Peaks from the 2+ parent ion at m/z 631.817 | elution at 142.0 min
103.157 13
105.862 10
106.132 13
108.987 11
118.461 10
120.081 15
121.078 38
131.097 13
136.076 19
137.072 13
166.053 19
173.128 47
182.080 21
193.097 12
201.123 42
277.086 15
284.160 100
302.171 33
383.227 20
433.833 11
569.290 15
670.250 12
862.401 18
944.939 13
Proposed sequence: SLTVPELTQQM(+15.99)
Conf.: moderate
Could also be: none found
Precursor neutral mass: 1261.619 Da
Assignments: 284.160 [b3-H2O], 173.128 [a2], 201.123 [b2], 302.171 [b3], 383.227 [b4-H2O], 166.053 [y1], 862.401 [y7], 569.290 [PELTQ internal], 277.086 [y2-NH3]

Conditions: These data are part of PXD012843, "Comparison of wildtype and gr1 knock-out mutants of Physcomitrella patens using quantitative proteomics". The biological material was derived from Physcomitrium patens. Recorded for this sample: material: protonema; treatment: high light; time: 1 h; mixed genotypes: wild type background (plastid roGFP2 sensor line) and gr1 knockout. The digesting enzyme was trypsin. Precursors were fragmented using HCD; instrument: Q Exactive.